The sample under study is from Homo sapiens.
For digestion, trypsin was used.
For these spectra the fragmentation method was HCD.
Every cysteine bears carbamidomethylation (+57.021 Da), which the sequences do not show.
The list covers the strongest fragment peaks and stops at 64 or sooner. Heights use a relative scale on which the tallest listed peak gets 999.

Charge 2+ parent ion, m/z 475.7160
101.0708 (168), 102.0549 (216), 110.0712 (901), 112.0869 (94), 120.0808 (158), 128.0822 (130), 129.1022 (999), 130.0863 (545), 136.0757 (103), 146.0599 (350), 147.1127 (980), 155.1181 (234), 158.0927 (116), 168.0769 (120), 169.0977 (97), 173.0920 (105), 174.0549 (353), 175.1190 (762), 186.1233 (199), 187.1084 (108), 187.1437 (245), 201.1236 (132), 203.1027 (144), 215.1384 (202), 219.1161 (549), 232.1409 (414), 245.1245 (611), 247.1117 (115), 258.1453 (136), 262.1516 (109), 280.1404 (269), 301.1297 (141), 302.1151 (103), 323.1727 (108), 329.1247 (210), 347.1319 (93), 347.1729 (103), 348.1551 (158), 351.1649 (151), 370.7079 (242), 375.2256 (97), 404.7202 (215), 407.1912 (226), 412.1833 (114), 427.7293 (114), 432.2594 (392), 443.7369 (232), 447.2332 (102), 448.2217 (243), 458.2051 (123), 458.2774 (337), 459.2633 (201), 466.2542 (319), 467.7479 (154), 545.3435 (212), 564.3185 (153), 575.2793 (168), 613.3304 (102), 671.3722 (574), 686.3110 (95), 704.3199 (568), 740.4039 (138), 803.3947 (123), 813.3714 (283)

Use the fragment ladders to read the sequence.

A precursor at m/z 475.7160 with charge 2+ means a neutral mass of 949.417 Da.

From a start of water plus a proton (19.018), the y ions read from the C-terminal end:
y1 175.1190: +156.1012 = R
y2 232.1409: +57.0219 = G
y3 347.1729: +115.0320 = D
y5 575.2793: +228.1064 = possibly D + L/I, or E + V, or M + P
y6 704.3199: +129.0406 = E
y7 803.3947: +99.0748 = V
Beyond the last y ion, up to the whole peptide (MH+): 147.03 = M(+15.99)

What the steps support is M[Oxidation]VE[228.1064 Da]DGR; they leave the rest open.

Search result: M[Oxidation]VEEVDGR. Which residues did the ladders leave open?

EV weighs 228.111, for the gap of 228.1064.
Calculated mass 949.417 Da; observed 949.417 Da.

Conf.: 99%
Interpreted peaks: 175.1190 [y1]; 232.1409 [y2]; 347.1729 [y3]; 575.2793 [y5]; 704.3199 [y6]; 803.3947 [y7]; 247.1117 [b2]; 158.0927 [y1-NH3]; 686.3110 [y6-H2O]; 219.1161 [a2]; 348.1551 [a3]; 102.0549 [Imm-E]; 112.0869 [Imm-R-NH3]